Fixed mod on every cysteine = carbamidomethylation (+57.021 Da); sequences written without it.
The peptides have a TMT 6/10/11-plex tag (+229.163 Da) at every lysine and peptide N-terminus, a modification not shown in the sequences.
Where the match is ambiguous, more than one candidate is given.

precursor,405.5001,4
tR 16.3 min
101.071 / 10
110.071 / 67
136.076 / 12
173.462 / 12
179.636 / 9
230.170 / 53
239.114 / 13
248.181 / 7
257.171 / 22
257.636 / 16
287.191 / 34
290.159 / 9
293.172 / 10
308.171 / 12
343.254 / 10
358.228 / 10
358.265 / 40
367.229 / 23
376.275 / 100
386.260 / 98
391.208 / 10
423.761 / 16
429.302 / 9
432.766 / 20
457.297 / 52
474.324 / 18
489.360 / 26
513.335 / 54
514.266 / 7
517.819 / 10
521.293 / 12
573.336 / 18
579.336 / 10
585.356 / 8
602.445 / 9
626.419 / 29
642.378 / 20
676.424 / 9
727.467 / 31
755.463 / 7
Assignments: 376.275 is y1 +K, 513.335 is y2 +H, 257.171 is y2(2+), 626.419 is y3 +L, 727.467 is y4 +T, 432.766 is y5(2+) +H, 517.819 is y7(2+) +GL, 287.191 is b1 +G, 386.260 is b2 +V, 457.297 is b3 +A, 585.356 is b4 +Q, 642.378 is b5 +G, 755.463 is b6 +L, 423.761 is y5-18(2+), 573.336 is y8-17(2+), 358.265 is a2, 429.302 is a3, 239.114 is int. HT, 308.171 is int. GLH, 101.071 is Imm-Q, 110.071 is Imm-H, 230.170 is cleaved tag
Match: GVAQGLHTLHK
Assignment confidence: confident, 99%
Formula: C67[13C]8H125N19[15N]2O18; Calculated monoisotopic mass: 1617.9721 Da; Share of listed intensity explained: 77%; Measured neutral mass: 1617.971 Da

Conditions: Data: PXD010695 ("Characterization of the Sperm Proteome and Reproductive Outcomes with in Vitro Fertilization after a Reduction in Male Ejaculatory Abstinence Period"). The sample comes from Homo sapiens. The sample: material: sperm from semen; clinical group: normal. Proteolysis: trypsin. The measurements used Orbitrap Fusion as the mass spectrometer and HCD for fragmentation.